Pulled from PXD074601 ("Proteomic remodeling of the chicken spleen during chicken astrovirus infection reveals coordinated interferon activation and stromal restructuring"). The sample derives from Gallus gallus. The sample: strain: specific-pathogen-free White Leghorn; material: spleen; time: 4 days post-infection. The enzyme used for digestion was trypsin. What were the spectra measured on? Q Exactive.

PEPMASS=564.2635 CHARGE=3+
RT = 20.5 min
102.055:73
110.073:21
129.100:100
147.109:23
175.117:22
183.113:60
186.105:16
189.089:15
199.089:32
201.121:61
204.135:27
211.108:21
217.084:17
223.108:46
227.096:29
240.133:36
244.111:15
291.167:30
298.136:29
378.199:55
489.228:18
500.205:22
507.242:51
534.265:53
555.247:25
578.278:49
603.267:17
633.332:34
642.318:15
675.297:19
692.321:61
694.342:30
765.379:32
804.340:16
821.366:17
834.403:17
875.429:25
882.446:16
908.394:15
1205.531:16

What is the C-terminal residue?
Lysine, written K.

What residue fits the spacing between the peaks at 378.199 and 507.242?
The match is glutamate (E): gap 129.043, residue mass 129.043.

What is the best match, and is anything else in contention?
  EVEKPEASENAESSGK (confidence 0.99)

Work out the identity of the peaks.
102.055 a1; 201.121 a2; 204.135 y2; 211.108 b2-H2O; 291.167 y3; 378.199 y4; 489.228 y5-H2O; 507.242 y5; 578.278 y6; 603.267 y12²⁺; 675.297 y7-NH3; 692.321 y7; 694.342 b6-H2O; 765.379 b7-H2O; 804.340 y8-NH3; 821.366 y8; 908.394 y9; 1205.531 y12

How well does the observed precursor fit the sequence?
-0.4 ppm, based on a calculated m/z of 564.2637.

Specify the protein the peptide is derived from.
LIM domain and actin binding 1 (LIMA1, A0A8V0ZRF8), residues 169 to 184.